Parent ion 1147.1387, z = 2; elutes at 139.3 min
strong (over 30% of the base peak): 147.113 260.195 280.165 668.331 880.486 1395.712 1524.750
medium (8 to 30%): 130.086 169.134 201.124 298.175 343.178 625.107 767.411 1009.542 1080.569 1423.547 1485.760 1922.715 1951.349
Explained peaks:
130.086  y1-NH3
147.113  y1
201.124  internal-SL
260.195  y2
280.165  internal-PVT-H2O
298.175  internal-PVT
343.178  b3
668.331  b6
767.411  b7
880.486  b8
1009.542  b9
1080.569  b10
1395.712  b13
1524.750  b14
Top candidate: [Acetyl]-SGRPLDVLEASLDEPVTVLLK (99%)
Elemental formula: C102H173N25O34 | Calculated monoisotopic mass: 2292.2577 Da | Error: +2.3 ppm | Matched intensity: 81% | Protein: Like-Sm ribonucleoprotein core (FQA18_04480, A0A558GDG4) | Position in protein: 2-22 | Order not fixed by the main ion series: S1-R3, P4-D6, S11-D13, P15-L19

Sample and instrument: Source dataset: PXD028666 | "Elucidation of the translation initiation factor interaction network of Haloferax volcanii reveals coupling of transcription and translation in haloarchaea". Material from Haloferax volcanii was analysed. The sample: material: cytoplasmic extract, nickel affinity eluate; extract: His6-tag co-affinity isolation, tryptic digest. Proteins were cut into peptides with trypsin. Mass spectrometer: LTQ Orbitrap Velos. Fragmentation method: HCD.